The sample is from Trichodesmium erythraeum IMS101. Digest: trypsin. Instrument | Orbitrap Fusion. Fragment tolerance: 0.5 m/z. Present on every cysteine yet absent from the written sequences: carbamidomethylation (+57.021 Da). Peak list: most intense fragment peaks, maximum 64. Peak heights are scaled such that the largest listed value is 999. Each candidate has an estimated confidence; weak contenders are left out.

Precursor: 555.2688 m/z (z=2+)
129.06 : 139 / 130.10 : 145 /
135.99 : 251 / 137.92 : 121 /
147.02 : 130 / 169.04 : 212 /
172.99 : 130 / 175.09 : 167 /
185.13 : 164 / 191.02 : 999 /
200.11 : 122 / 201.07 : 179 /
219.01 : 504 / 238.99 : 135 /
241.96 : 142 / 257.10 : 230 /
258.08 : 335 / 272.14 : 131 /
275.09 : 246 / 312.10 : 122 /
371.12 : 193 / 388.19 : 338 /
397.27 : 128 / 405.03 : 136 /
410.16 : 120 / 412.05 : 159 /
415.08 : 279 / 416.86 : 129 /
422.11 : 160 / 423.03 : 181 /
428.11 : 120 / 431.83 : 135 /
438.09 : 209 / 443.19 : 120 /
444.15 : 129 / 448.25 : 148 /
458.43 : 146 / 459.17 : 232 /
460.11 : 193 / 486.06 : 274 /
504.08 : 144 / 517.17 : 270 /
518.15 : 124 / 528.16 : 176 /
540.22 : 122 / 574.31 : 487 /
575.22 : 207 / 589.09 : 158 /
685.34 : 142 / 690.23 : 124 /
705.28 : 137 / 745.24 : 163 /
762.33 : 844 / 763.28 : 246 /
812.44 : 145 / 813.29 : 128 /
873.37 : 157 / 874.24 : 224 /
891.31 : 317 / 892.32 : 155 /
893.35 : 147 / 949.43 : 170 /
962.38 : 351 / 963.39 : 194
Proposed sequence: FAEGMDALQK
Confidence in the match: 99%
Lower-ranked matches: none found
Modifications: none
Monoisotopic mass: 1108.5223 Da
Error: +0.7 ppm
Source protein: Beta-ketoacyl synthase (Tery_3821, Q10Y09)
Taxon: Trichodesmium erythraeum
Measured neutral mass: 1108.523 Da
Order taken from the database: none
Peak assignments:
ion	m/z
a(2)	191.02
y(7)	762.33
b(2)	219.01
y(5)	574.31
y(9)	962.38
y(3)	388.19
y(2)-NH3	258.08
y(8)	891.31
y(2)	275.09
y(7) M+1	763.28
y(4)	459.17
y(2)-H2O	257.10
y(5) M+1	575.22
y(3)-NH3	371.12
b(2)-H2O	201.07
y(7)-NH3	745.24
y(8)-H2O	873.37
y(8) M+1	892.32
y(1)-H2O	129.06
y(6)	705.28
b(4)	405.03
y(1)	147.02